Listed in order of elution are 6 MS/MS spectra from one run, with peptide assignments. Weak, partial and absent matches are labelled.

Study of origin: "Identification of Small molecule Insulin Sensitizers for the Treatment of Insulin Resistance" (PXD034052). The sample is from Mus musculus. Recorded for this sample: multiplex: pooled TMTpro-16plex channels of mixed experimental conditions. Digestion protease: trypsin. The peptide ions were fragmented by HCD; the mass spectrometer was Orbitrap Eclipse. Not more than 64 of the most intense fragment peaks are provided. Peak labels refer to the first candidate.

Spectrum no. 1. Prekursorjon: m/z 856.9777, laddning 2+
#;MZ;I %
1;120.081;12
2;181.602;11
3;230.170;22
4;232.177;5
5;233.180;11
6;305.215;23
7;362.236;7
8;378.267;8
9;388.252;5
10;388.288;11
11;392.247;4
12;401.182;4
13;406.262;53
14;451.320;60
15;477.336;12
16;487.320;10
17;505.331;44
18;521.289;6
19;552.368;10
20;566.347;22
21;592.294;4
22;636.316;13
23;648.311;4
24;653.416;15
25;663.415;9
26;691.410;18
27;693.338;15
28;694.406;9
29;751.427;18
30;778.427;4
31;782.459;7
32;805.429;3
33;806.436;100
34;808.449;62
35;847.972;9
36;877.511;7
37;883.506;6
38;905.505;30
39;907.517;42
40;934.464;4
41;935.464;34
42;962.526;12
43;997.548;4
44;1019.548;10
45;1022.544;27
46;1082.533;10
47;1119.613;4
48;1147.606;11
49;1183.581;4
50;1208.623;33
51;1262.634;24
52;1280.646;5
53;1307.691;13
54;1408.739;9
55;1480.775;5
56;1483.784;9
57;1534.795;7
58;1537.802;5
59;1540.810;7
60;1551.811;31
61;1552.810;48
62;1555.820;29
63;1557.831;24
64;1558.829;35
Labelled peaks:
451.32	y1 +K(tmtpro)
566.35	y2 +D
694.41	y3 +Q
751.43	y4 +G
808.45	y5 +G
907.52	y6 +V
1022.54	y7 +D
1208.62	y8 +W
1307.69	y9 +V
406.26	b1 +(tmtpro)-T
505.33	b2 +V
691.41	b3 +W
806.44	b4 +D
905.51	b5 +V
962.53	b6 +G
1019.55	b7 +G
1147.61	b8 +Q
1262.63	b9 +D
487.32	b2-18
378.27	a1
477.34	a2
663.42	a3
877.51	a5
1119.61	a8
847.97	p-18^2
401.18	VWD internal
305.22	cleaved tag
Plausible peptides: {"(tmtpro)-TVWDVGGQDK(tmtpro)": "confident"}
PTMs: a TMTpro tag on the N-terminus and a TMTpro tag on K10 | Formula: C64[13C]14H123N15[15N]4O23 | Intensity explained: 60% | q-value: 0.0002 | Cleavage: one end was not made by the enzyme

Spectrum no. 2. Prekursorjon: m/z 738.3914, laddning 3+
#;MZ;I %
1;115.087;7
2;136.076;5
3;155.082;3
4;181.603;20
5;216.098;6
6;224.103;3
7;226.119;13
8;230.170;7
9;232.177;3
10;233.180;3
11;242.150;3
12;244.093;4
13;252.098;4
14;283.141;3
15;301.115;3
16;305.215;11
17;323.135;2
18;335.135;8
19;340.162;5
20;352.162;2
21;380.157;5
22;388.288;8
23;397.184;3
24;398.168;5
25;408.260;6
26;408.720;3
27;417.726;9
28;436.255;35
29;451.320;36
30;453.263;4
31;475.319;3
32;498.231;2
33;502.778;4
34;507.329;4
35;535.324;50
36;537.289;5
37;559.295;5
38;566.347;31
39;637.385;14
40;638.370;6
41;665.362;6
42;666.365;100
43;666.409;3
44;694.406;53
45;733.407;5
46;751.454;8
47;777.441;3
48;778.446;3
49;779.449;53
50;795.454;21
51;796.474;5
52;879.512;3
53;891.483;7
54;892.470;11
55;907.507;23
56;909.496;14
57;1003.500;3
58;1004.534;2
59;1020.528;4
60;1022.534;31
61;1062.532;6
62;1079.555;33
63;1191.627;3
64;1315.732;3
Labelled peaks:
451.32	y1 +K(tmtpro)
566.35	y2 +D
637.39	y3 +A
694.41	y4 +G
795.45	y5 +T
909.50	y6 +N
1191.63	y9 +GPQ
436.26	b1 +(tmtpro)-M
535.32	b2 +V
666.37	b3 +M
779.45	b4 +I
907.51	b5 +Q
1022.53	b6 +D
1079.56	b7 +G
777.44	y5-18
891.48	y6-18
892.47	y6-17
1020.53	y7-17
559.30	y8-17^2
1062.53	b7-17
408.26	a1
507.33	a2
638.37	a3
751.45	a4
879.51	a5
155.08	GP internal
216.10	NT internal
226.12	PQ internal
242.15	IQ internal
244.09	QD internal
283.14	GPQ internal
301.12	QDG internal
340.16	PQN internal
397.18	GPQN internal
398.17	QDGP internal
498.23	PQNTG internal
305.22	cleaved tag
Plausible peptides: {"(tmtpro)-MVMIQDGPQNTGADK(tmtpro)": "confident"}
PTMs: a TMTpro tag on the N-terminus and a TMTpro tag on K15 | Formula: C81[13C]14H159N21[15N]4O30S2 | Intensity explained: 82% | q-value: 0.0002

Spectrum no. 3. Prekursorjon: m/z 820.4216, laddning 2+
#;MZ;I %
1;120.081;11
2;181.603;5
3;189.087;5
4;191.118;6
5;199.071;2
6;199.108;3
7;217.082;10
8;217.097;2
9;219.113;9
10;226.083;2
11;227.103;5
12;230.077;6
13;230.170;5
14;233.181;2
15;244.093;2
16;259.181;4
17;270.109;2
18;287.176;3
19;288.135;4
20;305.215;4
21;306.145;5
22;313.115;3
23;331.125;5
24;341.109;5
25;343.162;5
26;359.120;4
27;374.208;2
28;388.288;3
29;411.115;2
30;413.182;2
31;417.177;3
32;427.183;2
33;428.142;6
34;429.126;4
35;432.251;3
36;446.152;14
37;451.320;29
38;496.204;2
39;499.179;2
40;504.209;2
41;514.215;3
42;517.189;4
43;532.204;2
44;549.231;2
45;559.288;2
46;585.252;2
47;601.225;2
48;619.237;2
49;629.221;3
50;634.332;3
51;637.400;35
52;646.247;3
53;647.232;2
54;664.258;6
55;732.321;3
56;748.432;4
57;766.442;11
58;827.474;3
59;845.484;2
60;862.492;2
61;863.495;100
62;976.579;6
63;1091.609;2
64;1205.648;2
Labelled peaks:
451.32	y1 +K(tmtpro)
637.40	y2 +W
766.44	y3 +E
863.50	y4 +P
976.58	y5 +L
1091.61	y6 +D
1205.65	y7 +N
219.11	b2 +FA
306.15	b3 +S
549.23	b5 +EN
664.26	b6 +D
748.43	y3-18
845.48	y4-18
288.14	b3-18
417.18	b4-18
532.20	b5-17
646.25	b6-18
647.23	b6-17
191.12	a2
189.09	SE-28 internal
199.07	SE-18 internal
199.11	PE-28 internal
217.08	SE internal
226.08	EN-18 internal
227.10	PE internal
230.08	ND internal
244.09	EN internal
313.12	SEN-18 internal
331.13	SEN internal
341.11	END-18 internal
343.16	NDL internal
359.12	END internal
413.18	PEW internal
446.15	SEND internal
120.08	immonium F
305.22	cleaved tag
Plausible peptides: {"FASENDLPEWK(tmtpro)": "confident"}
PTMs: a TMTpro tag on K11 | Formula: C69[13C]7H111N15[15N]2O23 | Intensity explained: 80% | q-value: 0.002

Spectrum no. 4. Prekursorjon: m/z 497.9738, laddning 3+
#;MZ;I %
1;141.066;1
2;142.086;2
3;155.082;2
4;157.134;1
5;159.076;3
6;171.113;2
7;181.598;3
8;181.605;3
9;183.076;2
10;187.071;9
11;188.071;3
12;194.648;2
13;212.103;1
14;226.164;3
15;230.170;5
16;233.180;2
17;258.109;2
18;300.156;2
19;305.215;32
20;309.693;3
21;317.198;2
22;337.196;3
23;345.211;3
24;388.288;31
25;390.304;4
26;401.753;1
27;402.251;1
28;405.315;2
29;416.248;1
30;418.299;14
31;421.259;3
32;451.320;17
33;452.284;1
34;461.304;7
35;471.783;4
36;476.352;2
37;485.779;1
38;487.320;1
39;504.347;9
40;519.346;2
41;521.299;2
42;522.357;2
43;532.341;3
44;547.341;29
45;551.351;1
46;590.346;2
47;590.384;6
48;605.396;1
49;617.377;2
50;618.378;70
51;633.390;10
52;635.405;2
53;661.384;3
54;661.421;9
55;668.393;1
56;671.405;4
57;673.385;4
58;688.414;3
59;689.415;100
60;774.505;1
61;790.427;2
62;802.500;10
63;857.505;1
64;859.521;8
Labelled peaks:
451.32	y1 +K(tmtpro)
226.16	y1^2
522.36	y2 +A
633.39	y3 +E(-h2o)
317.20	y3^2
402.25	y5^2 +LG
418.30	b1 +(tmtpro)-L
547.34	b2 +E
618.38	b3 +A
689.42	b4 +A
802.50	b5 +L
859.52	b6 +G
504.35	y2-18
673.39	y4-17
337.20	y4-17^2
857.51	y6-17
671.41	b4-18
390.30	a1
519.35	a2
590.38	a3
661.42	a4
774.51	a5
155.08	E(-h2o)A-28 internal
171.11	LG internal
183.08	E(-h2o)A internal
305.22	cleaved tag
Plausible peptides: {"(tmtpro)-LEAALGE(-h2o)AK(tmtpro)": "fairly confident"}
PTMs: a TMTpro tag on the N-terminus, dehydration on E7 and a TMTpro tag on K9 | Formula: C55[13C]14H116N12[15N]4O19 | Intensity explained: 74% | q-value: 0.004

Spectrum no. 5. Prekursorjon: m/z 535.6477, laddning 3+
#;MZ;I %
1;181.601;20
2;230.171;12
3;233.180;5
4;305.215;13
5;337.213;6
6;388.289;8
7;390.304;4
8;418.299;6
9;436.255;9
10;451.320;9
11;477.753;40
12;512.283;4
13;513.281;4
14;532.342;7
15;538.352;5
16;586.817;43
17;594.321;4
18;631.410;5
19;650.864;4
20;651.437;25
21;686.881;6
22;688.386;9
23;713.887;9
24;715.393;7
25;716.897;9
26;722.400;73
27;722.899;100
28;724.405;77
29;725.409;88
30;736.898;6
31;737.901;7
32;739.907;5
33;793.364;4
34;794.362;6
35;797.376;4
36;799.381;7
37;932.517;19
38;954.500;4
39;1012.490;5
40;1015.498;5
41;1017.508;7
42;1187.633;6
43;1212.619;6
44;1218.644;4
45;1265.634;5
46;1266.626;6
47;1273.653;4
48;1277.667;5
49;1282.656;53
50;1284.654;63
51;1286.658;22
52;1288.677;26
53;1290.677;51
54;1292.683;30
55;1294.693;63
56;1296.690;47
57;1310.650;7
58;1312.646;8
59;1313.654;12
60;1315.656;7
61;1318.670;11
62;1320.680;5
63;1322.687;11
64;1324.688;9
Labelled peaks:
451.32	y1 +K(tmtpro)
538.35	y2 +S
651.44	y3 +L
1187.63	y7
594.32	y7^2
418.30	b1 +(tmtpro)-L
532.34	b2 +N
631.41	b3 +V
954.50	b5 +WD(na)
390.30	a1
305.22	cleaved tag
Plausible peptides: {"(tmtpro)-LNVWDLSK(tmtpro) plus a sodium ion in place of a proton (+21.982 Da), site not determined": "tentative"}

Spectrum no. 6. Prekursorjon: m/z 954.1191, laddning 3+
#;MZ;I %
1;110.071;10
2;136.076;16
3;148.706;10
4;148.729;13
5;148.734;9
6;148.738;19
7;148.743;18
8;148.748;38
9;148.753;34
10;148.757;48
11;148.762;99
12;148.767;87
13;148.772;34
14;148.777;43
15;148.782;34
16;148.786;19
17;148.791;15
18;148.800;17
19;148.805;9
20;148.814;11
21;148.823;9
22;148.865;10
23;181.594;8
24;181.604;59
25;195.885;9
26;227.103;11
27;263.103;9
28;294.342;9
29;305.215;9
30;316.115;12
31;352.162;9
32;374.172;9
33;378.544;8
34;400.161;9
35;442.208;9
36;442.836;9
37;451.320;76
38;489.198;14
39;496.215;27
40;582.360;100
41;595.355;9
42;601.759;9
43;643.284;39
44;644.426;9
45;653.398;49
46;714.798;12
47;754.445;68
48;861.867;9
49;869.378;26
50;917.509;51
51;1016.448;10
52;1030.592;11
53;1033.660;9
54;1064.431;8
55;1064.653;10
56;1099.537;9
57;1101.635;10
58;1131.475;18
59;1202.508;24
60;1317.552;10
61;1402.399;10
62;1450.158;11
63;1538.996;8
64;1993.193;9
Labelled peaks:
451.32	y1 +K(tmtpro)
582.36	y2 +M
653.40	y3 +A
754.45	y4 +T
917.51	y5 +Y
1030.59	y6 +L
1101.64	y7 +A
496.22	b5
643.28	b6 +F
869.38	b8 +PE
1016.45	b9 +F
1131.48	b10 +D
1202.51	b11 +A
601.76	b11^2
316.12	DAE internal
352.16	VHD internal
374.17	FPE internal
400.16	HDF internal
489.20	DFPE internal
110.07	immonium H
136.08	immonium Y
305.22	cleaved tag
Plausible peptides: {"GSVHDFPEFDANQDAEALYTAMK(tmtpro)": "confident"}
PTMs: a TMTpro tag on K23 | Formula: C120[13C]7H187N29[15N]2O42S | Intensity explained: 42% | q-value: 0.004